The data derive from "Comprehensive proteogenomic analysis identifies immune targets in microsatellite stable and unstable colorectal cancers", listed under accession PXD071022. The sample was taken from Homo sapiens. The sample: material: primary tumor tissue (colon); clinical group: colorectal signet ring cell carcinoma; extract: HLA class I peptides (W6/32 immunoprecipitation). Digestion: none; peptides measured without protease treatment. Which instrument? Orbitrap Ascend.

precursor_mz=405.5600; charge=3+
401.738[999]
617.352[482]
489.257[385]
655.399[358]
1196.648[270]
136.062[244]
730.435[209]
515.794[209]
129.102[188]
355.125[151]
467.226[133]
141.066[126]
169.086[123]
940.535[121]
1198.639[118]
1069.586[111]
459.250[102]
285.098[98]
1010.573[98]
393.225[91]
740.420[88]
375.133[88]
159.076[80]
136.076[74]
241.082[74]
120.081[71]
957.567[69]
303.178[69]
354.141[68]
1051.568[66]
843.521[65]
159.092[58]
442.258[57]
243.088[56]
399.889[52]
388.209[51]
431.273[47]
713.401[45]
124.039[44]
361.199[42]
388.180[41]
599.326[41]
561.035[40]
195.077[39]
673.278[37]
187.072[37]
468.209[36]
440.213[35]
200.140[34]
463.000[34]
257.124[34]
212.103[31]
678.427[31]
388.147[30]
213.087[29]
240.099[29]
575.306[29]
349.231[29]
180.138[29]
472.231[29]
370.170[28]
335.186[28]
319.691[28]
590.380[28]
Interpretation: QENLLKQRW - 99%
Modifications: none
Intensity explained: 33%
Bonds covered: 7 of 8
Protein match: Trichoplein keratin filament-binding protein (TCHP, Q9BT92)
Taxon: Homo sapiens
Residues the ladder does not order: Q1-E2
What each peak is: 361.199: y2, 489.257: y3, 617.352: y4, 730.435: y5, 843.521: y6, 957.567: y7, 1010.573: b8, 472.231: y3-NH3, 940.535: y7-NH3, 1069.586: y8-NH3, 240.099: b2-H2O, 241.082: b2-NH3, 354.141: b3-H2O, 355.125: b3-NH3, 467.226: b4-H2O, 468.209: b4-NH3, 399.889: precursor-NH3³⁺, 159.092: imm(W)